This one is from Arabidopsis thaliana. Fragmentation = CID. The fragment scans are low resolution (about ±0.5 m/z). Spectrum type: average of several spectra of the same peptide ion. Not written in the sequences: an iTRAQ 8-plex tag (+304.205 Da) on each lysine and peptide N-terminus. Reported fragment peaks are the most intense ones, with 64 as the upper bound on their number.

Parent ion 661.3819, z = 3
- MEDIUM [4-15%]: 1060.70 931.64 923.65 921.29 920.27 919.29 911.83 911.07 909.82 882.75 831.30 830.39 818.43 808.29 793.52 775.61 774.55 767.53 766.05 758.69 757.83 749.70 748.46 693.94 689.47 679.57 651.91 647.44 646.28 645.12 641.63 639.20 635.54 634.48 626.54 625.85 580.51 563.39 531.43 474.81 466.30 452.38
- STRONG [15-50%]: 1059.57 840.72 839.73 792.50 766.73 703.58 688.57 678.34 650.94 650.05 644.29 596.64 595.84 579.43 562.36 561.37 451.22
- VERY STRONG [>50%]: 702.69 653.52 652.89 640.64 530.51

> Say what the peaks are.
451.22 (y(1)) | 579.43 (y(2)) | 678.34 (y(3)) | 792.50 (y(4)) | 923.65 (y(5)) | 818.43 (b(4)) | 931.64 (b(5)) | 466.30 (b(5)^2) | 1059.57 (b(6)) | 530.51 (b(6)^2) | 595.84 (b(7)^2) | 652.89 (b(8)^2) | 702.69 (b(9)^2) | 766.73 (b(10)^2) | 561.37 (y(2)-H2O) | 774.55 (y(4)-H2O) | 452.38 (y(1) iso1) | 580.51 (y(2) iso1) | 793.52 (y(4) iso1) | 1060.70 (b(6) iso1)

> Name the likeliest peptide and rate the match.
RVEELQMNVQK - 99%

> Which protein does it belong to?
Small ribosomal subunit protein uS3c (rps3, P56798), residues 91 to 101.

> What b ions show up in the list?
b4, b5, b6, b7, b8, b9 and b10.